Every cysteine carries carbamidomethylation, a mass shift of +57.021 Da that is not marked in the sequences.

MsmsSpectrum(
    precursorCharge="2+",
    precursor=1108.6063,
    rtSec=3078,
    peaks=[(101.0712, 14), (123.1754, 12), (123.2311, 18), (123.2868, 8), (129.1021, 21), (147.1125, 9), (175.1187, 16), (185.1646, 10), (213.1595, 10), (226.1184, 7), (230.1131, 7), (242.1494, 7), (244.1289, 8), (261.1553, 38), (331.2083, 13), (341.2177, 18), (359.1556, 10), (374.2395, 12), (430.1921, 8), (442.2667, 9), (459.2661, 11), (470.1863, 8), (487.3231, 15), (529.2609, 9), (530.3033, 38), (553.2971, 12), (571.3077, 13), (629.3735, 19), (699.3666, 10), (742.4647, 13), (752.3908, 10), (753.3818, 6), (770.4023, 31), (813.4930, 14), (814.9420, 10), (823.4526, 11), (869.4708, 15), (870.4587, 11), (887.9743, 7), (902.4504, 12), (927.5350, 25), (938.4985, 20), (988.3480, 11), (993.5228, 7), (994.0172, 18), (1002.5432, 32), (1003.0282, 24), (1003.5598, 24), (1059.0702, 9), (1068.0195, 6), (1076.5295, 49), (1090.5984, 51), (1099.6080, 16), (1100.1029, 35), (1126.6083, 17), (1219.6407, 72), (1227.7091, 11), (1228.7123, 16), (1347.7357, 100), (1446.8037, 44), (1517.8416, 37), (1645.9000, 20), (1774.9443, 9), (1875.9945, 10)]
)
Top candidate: VLQTEQAVKEYNALVAQGVR [99%]
Modified residues: none
Elemental formula: C97H162N28O31
Monoisotopic mass: 2215.1961 Da
Intensity explained: 69%
Bond coverage: 17 of 19
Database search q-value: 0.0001
Species: Homo sapiens
Observed mass: 2215.198 Da
Residues the ladder does not order: A13-L14, G18-V19
Fragment annotation:
Imm-Q: 101.0712
y1: 175.1187
a2: 185.1646
b2: 213.1595
internal-QT: 230.1131
internal-LQ: 242.1494
y3: 331.2083
b3: 341.2177
internal-QTE: 359.1556
internal-TEQA: 430.1921
b4: 442.2667
y4: 459.2661
y5: 530.3033
b5-H2O: 553.2971
b5: 571.3077
y6: 629.3735
b6: 699.3666
b7-H2O: 752.3908
b7-NH3: 753.3818
b7: 770.4023
y8: 813.4930
y15-NH3++: 814.9420
y15++: 823.4526
b8: 869.4708
y16++: 887.9743
y9: 927.5350
y17++: 938.4985
y18-H2O++: 993.5228
y18-NH3++: 994.0172
y19++: 1059.0702
y10: 1090.5984
precursor-H2O++: 1099.6080
precursor-H2O++ isotope: 1100.1029
b10: 1126.6083
y11: 1219.6407
y12: 1347.7357
y13: 1446.8037
y14: 1517.8416
y15: 1645.9000
y16: 1774.9443
y17: 1875.9945

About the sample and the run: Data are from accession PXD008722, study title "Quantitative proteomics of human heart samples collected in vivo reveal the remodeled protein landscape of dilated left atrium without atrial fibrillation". Organism: Homo sapiens. Experimental condition: material: right atrium biopsy; clinical group: mitral valve regurgitation; fraction: 4. Digestion enzyme: trypsin. Instrument = Q Exactive; fragmentation = HCD.